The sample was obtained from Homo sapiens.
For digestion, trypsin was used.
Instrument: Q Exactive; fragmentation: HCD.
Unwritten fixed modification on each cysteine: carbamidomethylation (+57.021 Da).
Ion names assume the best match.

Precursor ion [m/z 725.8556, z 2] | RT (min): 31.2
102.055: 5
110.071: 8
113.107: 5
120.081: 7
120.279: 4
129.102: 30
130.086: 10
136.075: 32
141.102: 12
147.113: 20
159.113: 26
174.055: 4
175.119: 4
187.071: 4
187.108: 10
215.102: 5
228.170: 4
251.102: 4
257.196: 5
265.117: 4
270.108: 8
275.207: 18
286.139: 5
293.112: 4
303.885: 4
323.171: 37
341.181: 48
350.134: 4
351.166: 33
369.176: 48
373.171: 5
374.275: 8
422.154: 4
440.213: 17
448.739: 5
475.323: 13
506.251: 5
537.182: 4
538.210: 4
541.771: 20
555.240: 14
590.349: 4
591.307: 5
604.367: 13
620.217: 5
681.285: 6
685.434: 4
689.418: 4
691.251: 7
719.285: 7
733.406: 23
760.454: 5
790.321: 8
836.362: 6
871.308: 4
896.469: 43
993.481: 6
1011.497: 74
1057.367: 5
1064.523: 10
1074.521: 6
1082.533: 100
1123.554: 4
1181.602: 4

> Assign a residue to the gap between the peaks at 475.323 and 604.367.
The match is glutamate (E): gap 129.044, residue mass 129.043.

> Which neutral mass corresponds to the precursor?
From (m/z − 1.00728) × 2 we get 1449.697 Da.

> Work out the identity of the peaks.
y1 +K (147.11); y2 +K (275.21); y3 +V (374.28); y4 +T (475.32); y5 +E (604.37); y6 +E (733.41); y7 +Y (896.47); y7++ (448.74); y8 +D (1011.50); y8++ (506.25); y9 +A (1082.53); y9++ (541.77); y10 +V (1181.60); y10++ (591.31); b3 +[-17.0265]-QAS (270.11); b4 +V (369.18); b5 +A (440.21); b6 +D (555.24); y1-H2O (129.10); y1-NH3 (130.09); y2-H2O (257.20); y8-H2O (993.48); y9-H2O (1064.52); b4-H2O (351.17); b6-NH3 (538.21); a4 (341.18); int. SV-CO (159.11); int. AD (187.07); int. SV (187.11); int. VK (228.17); int. YE-CO (265.12); int. VAD (286.14); int. YE (293.11); int. ADY (350.13); int. SVAD (373.17); int. YEE (422.15); int. DYEE (537.18); E immonium (102.06); Y immonium (136.08)

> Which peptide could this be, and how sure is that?
[-17.0265]-QASVADYEETVKK 99%